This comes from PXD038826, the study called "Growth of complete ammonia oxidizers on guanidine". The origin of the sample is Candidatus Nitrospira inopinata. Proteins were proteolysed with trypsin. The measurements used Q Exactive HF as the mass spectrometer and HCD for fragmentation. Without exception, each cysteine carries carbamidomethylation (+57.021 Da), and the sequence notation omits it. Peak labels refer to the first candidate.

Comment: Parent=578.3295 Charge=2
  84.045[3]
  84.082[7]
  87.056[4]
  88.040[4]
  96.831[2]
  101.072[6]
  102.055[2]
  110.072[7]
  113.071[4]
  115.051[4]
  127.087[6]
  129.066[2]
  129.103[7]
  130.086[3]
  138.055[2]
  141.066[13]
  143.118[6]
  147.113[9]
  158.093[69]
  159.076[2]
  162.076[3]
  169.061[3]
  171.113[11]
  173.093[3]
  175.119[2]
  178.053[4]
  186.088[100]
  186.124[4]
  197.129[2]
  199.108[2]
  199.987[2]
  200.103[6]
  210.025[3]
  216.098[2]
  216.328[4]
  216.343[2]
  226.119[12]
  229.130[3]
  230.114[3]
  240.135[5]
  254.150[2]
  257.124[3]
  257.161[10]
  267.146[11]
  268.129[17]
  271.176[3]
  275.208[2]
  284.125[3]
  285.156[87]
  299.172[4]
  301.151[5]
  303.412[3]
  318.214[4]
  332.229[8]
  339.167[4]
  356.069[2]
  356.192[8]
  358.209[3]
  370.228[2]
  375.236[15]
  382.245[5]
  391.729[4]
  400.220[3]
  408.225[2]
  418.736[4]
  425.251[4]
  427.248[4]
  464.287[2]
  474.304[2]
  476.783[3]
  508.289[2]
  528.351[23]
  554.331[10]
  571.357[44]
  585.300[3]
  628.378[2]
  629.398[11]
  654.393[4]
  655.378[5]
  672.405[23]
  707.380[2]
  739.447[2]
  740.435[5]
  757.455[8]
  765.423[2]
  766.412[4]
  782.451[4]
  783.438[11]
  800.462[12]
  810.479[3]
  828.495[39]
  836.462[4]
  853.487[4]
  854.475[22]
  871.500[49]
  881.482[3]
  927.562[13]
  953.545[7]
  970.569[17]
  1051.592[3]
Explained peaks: y1 147.113; y2 318.214; y3 375.236; y4 474.304; y5 571.357; y6 672.405; y7 800.462; y8 871.500; y9 970.569; b2 186.088; b3 285.156; b4 356.192; b6 585.300; y1-18 129.103; y1-17 130.086; y3-17 358.209; y5-17 554.331; y6-18 654.393; y6-17 655.378; y7-18 782.451; y7-17 783.438; y7-18^2 391.729; y8-18 853.487; y8-17 854.475; y8-18^2 427.248; y9-17 953.545; y9-18^2 476.783; b2-17 169.061; b3-18 267.146; b3-17 268.129; b4-17 339.167; a1 87.056; a2 158.093; a3 257.161; internal AV-28 143.118; internal AV 171.113; internal PV 197.129; internal TP 199.108; internal AQ 200.103; internal GK[Carbamyl] 229.130; internal QT 230.114; internal PVG 254.150; internal VAQ 299.172; internal AQT 301.151; internal VAQT 400.220; internal PVGK[Carbamyl] 425.251; imm Q-17 84.045; imm K-17 84.082; imm Q 101.072
Candidate: NAVAQTPVGK[Carbamyl]K (prob. 0.90)
Theoretical neutral mass: 1154.6408 Da | Explained intensity: 72% | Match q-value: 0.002 | Organism: Candidatus Nitrospira | Precursor neutral mass: 1154.644 Da | Stretches of unproven order: N1-A2